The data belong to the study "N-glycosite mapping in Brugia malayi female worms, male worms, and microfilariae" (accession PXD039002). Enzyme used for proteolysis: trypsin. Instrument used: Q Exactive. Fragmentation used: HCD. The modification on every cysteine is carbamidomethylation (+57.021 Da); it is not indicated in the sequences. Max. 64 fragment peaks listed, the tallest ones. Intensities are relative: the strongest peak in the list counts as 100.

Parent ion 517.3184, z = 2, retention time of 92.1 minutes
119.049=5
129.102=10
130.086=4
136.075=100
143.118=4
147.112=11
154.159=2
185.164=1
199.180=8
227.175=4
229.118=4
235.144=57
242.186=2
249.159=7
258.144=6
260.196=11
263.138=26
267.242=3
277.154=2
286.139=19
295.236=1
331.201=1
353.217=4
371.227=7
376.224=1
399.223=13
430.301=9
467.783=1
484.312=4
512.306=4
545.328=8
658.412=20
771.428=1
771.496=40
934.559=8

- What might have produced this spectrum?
  VYILDGILK (0.99)

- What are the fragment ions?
  - y1-18, 129.102
- y1-17, 130.086
- immonium Y, 136.075
- y1, 147.112
- internal IL-28, 199.180
- internal IL, 227.175
- internal LD, 229.118
- a2, 235.144
- y2-18, 242.186
- internal YI-28, 249.159
- y2, 260.196
- b2, 263.138
- internal YI, 277.154
- internal LDG, 286.139
- b3, 376.224
- internal ILDG, 399.223
- y4, 430.301
- y8^2+, 467.783
- y5, 545.328
- y6, 658.412
- y7, 771.496
- y8, 934.559

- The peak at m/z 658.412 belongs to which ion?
  The ion at m/z 658.412 is y6, corresponding to the last 6 residues (LDGILK), charge 1+.

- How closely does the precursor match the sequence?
  Using the theoretical m/z of 517.3182, one obtains an error of +0.3 ppm.